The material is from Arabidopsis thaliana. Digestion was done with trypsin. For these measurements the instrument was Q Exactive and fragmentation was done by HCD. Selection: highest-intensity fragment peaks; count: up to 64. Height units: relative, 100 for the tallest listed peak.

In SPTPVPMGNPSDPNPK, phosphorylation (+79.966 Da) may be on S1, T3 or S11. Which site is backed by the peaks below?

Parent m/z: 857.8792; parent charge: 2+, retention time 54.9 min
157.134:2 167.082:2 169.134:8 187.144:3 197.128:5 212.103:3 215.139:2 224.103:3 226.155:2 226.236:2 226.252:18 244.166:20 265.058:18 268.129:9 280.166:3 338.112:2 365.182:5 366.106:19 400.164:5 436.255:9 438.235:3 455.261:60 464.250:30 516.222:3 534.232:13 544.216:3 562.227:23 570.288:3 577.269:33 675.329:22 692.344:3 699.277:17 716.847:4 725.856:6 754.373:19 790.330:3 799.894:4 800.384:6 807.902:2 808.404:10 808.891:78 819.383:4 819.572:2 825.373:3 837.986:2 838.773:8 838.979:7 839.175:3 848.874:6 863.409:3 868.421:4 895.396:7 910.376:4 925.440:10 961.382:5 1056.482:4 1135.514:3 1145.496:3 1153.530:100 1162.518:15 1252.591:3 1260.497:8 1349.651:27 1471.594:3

The position is S1, as in S(+79.97)PTPVPMGNPSDPNPK. Modification at S1 explains b2+ at 265.058 and y14++ at 725.856; modification at T3 does not. S1 fits y11++ at 577.269, y11+ at 1153.530 and y13+ at 1349.651; the alternative, S11, fails to.

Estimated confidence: 98%
Interpreted peaks: 1153.530 y11+ | 808.891 p-H3PO4++ | 455.261 y4+ | 577.269 y11++ | 464.250 b5-H3PO4+ | 1349.651 y13+ | 562.227 b5+ | 675.329 y13++ | 244.166 y2+ | 754.373 y7+ | 366.106 b3+ | 265.058 b2+ | 1162.518 b12-H3PO4+ | 534.232 a5+ | 925.440 y9+ | 268.129 b3-H3PO4+ | 169.134 int. PV-CO | 1260.497 b12+ | 725.856 y14++ | 848.874 p-H2O++ | 400.164 int. PMGN | 961.382 b9+ | 197.128 int. PV | 365.182 b4-H3PO4+ | 716.847 y14-H2O++ | 1056.482 y10+ | 868.421 y8+ | 544.216 b5-H2O+ | 863.409 b9-H3PO4+ | 1252.591 y12+ | 692.344 b7-H3PO4+ | 1471.594 b14+ | 570.288 y5+ | 1135.514 y11-H2O+ | 438.235 y4-NH3+ | 212.103 int. NP | 226.155 y2-H2O+ | 167.082 b2-H3PO4+ | 338.112 a3+